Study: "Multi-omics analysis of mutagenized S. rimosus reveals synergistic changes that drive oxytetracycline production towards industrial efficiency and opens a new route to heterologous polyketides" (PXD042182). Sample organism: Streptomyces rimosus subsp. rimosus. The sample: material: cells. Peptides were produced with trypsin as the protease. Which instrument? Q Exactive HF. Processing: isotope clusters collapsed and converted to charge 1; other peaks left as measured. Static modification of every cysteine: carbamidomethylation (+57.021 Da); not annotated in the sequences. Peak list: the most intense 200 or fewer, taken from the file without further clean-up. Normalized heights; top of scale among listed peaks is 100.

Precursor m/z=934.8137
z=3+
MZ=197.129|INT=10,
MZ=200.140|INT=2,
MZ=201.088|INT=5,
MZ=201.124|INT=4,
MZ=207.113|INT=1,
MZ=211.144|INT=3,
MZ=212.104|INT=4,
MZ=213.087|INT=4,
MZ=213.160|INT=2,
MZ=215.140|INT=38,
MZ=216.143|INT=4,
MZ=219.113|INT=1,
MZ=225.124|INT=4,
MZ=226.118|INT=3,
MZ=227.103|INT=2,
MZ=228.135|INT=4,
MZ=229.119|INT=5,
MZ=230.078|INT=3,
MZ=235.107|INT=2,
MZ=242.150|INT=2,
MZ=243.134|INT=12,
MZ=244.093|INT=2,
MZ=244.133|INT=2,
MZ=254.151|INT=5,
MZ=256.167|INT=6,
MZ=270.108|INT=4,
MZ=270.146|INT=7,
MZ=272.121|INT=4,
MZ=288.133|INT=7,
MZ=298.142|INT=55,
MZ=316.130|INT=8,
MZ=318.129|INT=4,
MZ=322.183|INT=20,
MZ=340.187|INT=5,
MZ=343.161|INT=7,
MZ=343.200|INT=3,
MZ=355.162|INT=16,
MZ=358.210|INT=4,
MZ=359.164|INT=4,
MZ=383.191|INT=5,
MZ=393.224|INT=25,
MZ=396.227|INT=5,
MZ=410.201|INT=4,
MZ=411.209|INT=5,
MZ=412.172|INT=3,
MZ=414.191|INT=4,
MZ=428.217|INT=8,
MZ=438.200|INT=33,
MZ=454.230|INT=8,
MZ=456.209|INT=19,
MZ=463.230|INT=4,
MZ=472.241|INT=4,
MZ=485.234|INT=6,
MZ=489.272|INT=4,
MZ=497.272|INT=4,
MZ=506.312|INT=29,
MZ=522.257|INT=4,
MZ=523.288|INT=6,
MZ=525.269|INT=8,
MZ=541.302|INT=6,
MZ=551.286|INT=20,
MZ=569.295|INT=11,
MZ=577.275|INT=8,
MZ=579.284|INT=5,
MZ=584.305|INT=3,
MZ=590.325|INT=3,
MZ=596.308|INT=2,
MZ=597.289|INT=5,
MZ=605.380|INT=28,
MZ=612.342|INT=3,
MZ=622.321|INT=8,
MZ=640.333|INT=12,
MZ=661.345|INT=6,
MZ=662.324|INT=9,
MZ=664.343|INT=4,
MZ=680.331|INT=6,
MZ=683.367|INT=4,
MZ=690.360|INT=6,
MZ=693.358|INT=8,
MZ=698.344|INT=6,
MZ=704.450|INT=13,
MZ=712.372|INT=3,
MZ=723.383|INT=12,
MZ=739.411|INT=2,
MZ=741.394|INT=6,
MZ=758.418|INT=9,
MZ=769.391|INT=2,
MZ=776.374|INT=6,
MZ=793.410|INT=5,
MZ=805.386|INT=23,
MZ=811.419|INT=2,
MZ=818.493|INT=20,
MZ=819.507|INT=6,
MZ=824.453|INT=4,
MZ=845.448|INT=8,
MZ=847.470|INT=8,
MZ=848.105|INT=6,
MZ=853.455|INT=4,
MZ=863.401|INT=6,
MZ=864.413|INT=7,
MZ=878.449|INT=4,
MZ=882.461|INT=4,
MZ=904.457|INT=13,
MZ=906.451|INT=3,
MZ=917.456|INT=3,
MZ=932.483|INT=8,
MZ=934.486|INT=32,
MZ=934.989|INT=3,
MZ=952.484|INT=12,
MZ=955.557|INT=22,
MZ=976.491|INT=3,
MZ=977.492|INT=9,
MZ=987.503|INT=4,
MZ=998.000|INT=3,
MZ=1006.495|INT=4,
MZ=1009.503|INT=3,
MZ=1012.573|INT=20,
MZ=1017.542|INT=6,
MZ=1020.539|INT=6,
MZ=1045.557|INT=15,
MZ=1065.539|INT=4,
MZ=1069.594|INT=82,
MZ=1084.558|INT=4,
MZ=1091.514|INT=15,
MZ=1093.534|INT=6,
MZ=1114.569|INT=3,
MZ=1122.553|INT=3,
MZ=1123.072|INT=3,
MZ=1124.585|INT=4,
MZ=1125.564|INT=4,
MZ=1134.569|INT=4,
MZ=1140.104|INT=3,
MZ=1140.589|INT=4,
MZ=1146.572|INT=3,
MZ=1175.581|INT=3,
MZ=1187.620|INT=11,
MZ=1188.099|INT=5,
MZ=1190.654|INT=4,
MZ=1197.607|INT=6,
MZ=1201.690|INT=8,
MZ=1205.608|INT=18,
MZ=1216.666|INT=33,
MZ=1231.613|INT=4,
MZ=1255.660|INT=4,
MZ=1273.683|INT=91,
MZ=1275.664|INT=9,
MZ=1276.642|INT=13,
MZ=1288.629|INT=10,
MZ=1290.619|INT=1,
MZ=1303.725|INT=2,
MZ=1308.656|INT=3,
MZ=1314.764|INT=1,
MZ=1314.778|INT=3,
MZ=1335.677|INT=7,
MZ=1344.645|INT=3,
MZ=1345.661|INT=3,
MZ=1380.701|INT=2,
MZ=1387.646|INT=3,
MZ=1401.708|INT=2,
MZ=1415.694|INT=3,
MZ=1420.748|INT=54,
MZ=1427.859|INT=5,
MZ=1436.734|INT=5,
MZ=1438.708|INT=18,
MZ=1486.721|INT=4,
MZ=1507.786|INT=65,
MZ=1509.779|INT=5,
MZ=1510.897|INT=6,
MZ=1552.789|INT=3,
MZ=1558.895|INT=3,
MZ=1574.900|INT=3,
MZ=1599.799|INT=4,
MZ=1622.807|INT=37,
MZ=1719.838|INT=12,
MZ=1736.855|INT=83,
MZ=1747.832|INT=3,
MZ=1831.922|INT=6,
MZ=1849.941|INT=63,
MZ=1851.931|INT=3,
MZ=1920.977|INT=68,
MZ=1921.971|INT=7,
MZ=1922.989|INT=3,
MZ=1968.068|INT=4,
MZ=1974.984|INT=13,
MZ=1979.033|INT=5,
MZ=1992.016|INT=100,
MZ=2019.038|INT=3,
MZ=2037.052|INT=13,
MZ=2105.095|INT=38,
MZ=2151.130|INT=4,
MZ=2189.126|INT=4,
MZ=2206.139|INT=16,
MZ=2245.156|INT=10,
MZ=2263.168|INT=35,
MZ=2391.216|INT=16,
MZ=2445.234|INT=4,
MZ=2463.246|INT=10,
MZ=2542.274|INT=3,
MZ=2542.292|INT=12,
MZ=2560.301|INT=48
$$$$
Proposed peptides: {"ELPAEGTIAALNDSFGFGGHNVVLAFR": "high, 98%"}
Modifications: none
Formula: C127H192N34O38
Explained intensity: 62%
Cleavages seen: 22 of 26
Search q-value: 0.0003
From protein: 3-oxoacyl-[acyl-carrier-protein] synthase 2 (fabF5, A0ABY3Z8A9)
Residues: 393-419
Observed mass: 2801.419 Da
Annotated peaks:
- 1992.016: y(19)+
- 1273.683: y(12)+
- 1736.855: y(16)+
- 1069.594: y(10)+
- 1920.977: y(18)+
- 1507.786: y(14)+
- 1849.941: y(17)+
- 298.142: int(PAE)
- 1420.748: y(13)+
- 2560.301: y(25)+
- 215.140: a(2)+
- 2105.095: y(20)+
- 1622.807: y(15)+
- 2263.168: y(22)+
- 1216.666: y(11)+
- 506.312: y(4)+
- 605.380: y(5)+
- 393.224: y(3)+
- 955.557: y(8)+
- 818.493: y(7)+
- 1012.573: y(9)+
- 456.209: int(PAEGT)
- 1205.608: b(24)++
- 2206.139: y(21)+
- 355.162: int(PAEG)
- 1974.984: y(19)-NH3+
- 704.450: y(6)+
- 1719.838: y(16)-NH3+
- 952.484: y(18)-NH3++
- 2542.292: y(25)-H2O+
- 243.134: b(2)+
- 569.295: a(6)+
- 2245.156: y(22)-H2O+
- 2463.246: y(24)+
- 1921.971: y(18)+ iso1
- 343.161: int(LND)
- 1831.922: y(17)-H2O+
- 680.331: b(7)-H2O+
- 698.344: b(7)+
- 256.167: int(IAA)
- 579.284: b(6)-H2O+
- 793.410: b(8)-H2O+
- 201.088: int(AE)
- 597.289: b(6)+
- 340.187: b(3)+
- 1188.099: y(23)-NH3++
- 225.124: b(2)-H2O+
- 2189.126: y(21)-NH3+
- 987.503: y(19)-H2O++
- 882.461: b(9)+
- 216.143: a(2)+ iso1
- 2445.234: y(24)-H2O+
- 228.135: int(LN)
- 522.257: b(5)-H2O+
- 343.200: int(GTIA)
- 230.078: int(ND)
- 1922.989: y(18)+ iso2
- 1123.072: y(22)-H2O++
- 211.144: int(LP)
- 811.419: b(8)+
- 235.107: int(SF)
- 213.160: int(VL)
- 200.140: int(LN-CO)
- 207.113: int(SF-CO)
- 219.113: int(AF)